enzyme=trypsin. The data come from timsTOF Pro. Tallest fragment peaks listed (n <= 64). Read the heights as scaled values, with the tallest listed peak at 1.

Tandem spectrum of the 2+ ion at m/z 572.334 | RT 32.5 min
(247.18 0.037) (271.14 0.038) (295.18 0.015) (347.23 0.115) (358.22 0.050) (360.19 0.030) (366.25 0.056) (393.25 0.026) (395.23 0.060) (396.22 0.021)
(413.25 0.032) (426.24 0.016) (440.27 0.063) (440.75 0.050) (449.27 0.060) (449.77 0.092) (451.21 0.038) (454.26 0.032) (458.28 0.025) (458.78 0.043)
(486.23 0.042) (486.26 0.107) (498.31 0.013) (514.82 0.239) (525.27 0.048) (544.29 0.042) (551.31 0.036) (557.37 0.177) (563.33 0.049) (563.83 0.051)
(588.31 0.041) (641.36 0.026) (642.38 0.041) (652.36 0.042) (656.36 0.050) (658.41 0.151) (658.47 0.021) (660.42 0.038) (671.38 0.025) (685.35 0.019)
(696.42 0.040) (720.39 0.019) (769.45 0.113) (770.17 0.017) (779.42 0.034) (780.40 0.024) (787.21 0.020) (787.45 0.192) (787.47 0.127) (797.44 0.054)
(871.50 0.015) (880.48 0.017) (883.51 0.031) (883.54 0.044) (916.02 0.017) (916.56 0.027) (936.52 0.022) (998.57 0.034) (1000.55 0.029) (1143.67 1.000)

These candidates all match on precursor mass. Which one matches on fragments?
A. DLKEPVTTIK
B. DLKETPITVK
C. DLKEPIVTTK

Answer: B
The b and y ions that match come to 5 for A, 8 for B and 5 for C.

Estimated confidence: 0.99
What each peak is: 347.23 y3 | 440.75 b8-18^2 | 449.27 y8-18^2 | 449.77 y8-17^2 | 458.28 y8^2 | 486.26 b4 | 514.82 y9^2 | 557.37 y5 | 563.33 precursor-18^2 | 563.83 precursor-18^2+i | 658.41 y6 | 769.45 y7-18 | 779.42 b7-18 | 780.40 b7-17 | 787.45 y7 | 797.44 b7 | 880.48 b8-18 | 1143.67 precursor